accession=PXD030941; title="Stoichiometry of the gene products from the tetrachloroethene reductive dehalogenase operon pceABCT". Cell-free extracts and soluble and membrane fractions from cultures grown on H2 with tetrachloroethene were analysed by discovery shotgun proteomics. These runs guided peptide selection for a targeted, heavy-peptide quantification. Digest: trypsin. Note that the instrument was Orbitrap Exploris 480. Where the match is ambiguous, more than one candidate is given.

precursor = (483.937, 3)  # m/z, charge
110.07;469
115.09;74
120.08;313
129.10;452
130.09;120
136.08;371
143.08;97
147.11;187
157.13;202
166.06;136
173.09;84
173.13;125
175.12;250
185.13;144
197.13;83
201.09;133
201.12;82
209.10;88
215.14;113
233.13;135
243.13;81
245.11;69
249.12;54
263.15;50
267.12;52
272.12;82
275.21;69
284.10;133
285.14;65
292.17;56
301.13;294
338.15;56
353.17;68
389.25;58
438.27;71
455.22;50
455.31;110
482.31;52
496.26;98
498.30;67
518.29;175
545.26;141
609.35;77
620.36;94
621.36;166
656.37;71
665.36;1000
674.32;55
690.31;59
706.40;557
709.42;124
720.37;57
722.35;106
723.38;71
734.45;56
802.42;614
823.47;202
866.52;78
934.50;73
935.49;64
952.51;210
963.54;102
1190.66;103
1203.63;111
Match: LAAELENGTLYKK [0.99]
Matched intensity: 24% | Backbone bonds with an ion: 7 of 12 | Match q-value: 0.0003 | Neutral mass: 1448.789 Da | Order taken from the database: L1-A2, A3-L5, G8-L10
Labelled peaks:
129.10  y1-H2O
130.09  y1-NH3
136.08  Y immonium
147.11  y1
157.13  a2
185.13  b2
275.21  y2
438.27  y3
709.42  y6
823.47  y7
934.50  y8-H2O
935.49  y8-NH3
952.51  y8